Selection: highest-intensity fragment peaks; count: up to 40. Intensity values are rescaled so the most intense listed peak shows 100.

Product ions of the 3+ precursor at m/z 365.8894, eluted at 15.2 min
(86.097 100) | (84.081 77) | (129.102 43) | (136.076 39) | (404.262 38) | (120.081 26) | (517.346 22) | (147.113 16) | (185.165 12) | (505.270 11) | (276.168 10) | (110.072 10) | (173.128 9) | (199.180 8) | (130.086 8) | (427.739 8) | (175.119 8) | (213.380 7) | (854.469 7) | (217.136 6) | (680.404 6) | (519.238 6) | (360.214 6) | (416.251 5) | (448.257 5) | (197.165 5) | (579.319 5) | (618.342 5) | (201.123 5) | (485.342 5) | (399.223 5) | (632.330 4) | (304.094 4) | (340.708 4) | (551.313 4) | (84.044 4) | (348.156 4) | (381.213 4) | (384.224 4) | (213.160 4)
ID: KISSYITRK, probability 0.99
Modified residues: none
Molecular formula: C49H86N14O14
Theoretical neutral mass: 1094.6448 Da
Mass error: +1.4 ppm
Bonds covered: 6 of 8
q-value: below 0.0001
Measured neutral mass: 1094.646 Da
Fragment annotation:
(86.097 100) (imm(L/I)) | (84.081 77) (imm(K-NH3)) | (129.102 43) (y1-H2O) | (136.076 39) (imm(Y)) | (404.262 38) (y3) | (120.081 26) (unassigned) | (517.346 22) (y4) | (147.113 16) (y1) | (185.165 12) (unassigned) | (505.270 11) (unassigned) | (276.168 10) (unassigned) | (110.072 10) (unassigned) | (173.128 9) (internal IS-CO) | (199.180 8) (unassigned) | (130.086 8) (y1-NH3) | (427.739 8) (y7 2+) | (175.119 8) (unassigned) | (213.380 7) (unassigned) | (854.469 7) (y7) | (217.136 6) (unassigned) | (680.404 6) (y5) | (519.238 6) (unassigned) | (360.214 6) (parent-NH3 3+) | (416.251 5) (b4) | (448.257 5) (unassigned) | (197.165 5) (unassigned) | (579.319 5) (b5) | (618.342 5) (unassigned) | (201.123 5) (internal IS) | (485.342 5) (unassigned) | (399.223 5) (b4-NH3) | (632.330 4) (unassigned) | (304.094 4) (unassigned) | (340.708 4) (y5 2+) | (551.313 4) (unassigned) | (84.044 4) (unassigned) | (348.156 4) (unassigned) | (381.213 4) (unassigned) | (384.224 4) (y6 2+) | (213.160 4) (unassigned)

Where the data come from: The biological source of the sample is Maribacter sp. MAR_2009_72. Enzyme: trypsin. Instrument: Q Exactive HF; fragmentation: HCD.